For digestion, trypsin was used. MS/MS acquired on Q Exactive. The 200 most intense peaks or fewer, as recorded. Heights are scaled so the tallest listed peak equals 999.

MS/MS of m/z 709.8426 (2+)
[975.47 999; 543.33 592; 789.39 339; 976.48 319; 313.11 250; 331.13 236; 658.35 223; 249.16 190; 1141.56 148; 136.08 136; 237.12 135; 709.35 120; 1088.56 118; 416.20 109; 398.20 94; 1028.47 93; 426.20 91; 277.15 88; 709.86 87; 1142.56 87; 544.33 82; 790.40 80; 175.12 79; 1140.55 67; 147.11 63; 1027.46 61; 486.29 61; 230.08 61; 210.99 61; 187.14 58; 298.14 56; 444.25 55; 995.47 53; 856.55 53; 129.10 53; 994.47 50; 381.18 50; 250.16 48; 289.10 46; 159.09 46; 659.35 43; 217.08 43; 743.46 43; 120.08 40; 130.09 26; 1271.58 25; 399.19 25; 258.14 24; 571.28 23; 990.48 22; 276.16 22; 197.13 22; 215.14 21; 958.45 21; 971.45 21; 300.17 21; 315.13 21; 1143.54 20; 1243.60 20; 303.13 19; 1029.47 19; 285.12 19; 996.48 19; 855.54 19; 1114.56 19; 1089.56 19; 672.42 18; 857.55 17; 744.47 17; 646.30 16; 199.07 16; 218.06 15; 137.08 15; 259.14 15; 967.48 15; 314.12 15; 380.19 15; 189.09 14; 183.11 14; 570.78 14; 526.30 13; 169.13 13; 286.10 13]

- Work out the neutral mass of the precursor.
  Applying (m/z − 1.00728) × 2 yields 1417.671 Da.

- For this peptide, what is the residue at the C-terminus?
  R, arginine.

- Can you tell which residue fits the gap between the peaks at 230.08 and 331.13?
  A gap of 101.05 fits threonine (T), residue mass 101.05.

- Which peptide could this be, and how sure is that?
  {"GGDTIWMDGPLTR": 0.99}

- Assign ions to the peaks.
  y8 975.47
y5 543.33
y7 789.39
y8 13C 976.48
b4-H2O 313.11
b4 331.13
y6 658.35
y9 1088.56
b5-H2O 426.20
y5 13C 544.33
y7 13C 790.40
y1 175.12
b3 230.08
internal TI-CO 187.14
W immonium 159.09
y6 13C 659.35
internal DT 217.08
internal TI-H2O 197.13
internal TI 215.14
y8-NH3 958.45
internal IW 300.17
a4 303.13
y9 13C 1089.56
internal DT-H2O 199.07
y2-NH3 259.14
b4-H2O 13C 314.12
internal DT-CO 189.09
y5-NH3 526.30

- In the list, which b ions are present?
  b3 and b4.

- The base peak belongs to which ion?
  m/z 975.47 is identified as y8, representing the last 8 residues (WMDGPLTR), charge 1+.

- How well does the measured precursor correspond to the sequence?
  The theoretical value, m/z 709.8403, yields a relative error of +3.3 ppm.